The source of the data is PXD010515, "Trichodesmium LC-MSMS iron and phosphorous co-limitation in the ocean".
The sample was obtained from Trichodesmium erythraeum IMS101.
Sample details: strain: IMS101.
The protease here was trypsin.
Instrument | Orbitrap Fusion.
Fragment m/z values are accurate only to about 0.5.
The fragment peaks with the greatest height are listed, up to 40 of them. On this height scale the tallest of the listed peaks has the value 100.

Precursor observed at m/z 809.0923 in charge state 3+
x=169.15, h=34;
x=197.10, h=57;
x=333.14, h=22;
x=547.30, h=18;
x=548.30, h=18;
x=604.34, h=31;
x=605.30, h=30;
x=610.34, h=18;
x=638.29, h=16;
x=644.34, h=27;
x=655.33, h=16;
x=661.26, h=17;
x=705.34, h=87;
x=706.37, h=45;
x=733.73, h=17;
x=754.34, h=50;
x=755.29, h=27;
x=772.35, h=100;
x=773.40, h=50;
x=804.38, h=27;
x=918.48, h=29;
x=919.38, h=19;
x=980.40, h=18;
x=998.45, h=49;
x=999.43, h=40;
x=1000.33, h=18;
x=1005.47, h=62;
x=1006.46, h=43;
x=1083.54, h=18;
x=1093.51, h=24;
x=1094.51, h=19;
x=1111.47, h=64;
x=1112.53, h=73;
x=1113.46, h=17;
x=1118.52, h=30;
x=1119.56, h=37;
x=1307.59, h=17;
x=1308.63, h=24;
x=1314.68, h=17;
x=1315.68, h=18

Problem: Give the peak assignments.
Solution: 333.14: y3, 547.30: y5, 604.34: y6, 705.34: y7, 804.38: y8, 918.48: y9, 1005.47: y10, 1118.52: y11, 1314.68: y13, 644.34: b5, 772.35: b6, 998.45: b8, 1111.47: b9, 1307.59: b11, 980.40: b8-H2O, 1093.51: b9-H2O, 754.34: b13^2 or b6-H2O, 706.37: y7+i, 773.40: b6+i, 919.38: y9+i, 1006.46: y10+i

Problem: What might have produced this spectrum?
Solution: ELTYHQPEIPVISNVTGTIADK
Certainty: 99%

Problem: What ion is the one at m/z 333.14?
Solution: Assignment for m/z 333.14: y3, i.e. the last 3 residues (ADK), charge 1+.

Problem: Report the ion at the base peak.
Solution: That peak, m/z 772.35, is b6: the first 6 residues (ELTYHQ), charge 1+.

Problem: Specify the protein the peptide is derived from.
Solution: Beta-ketoacyl synthase (Tery_3819, Q10Y11), residues 765 to 786 (other genes whose proteins hold it: 1).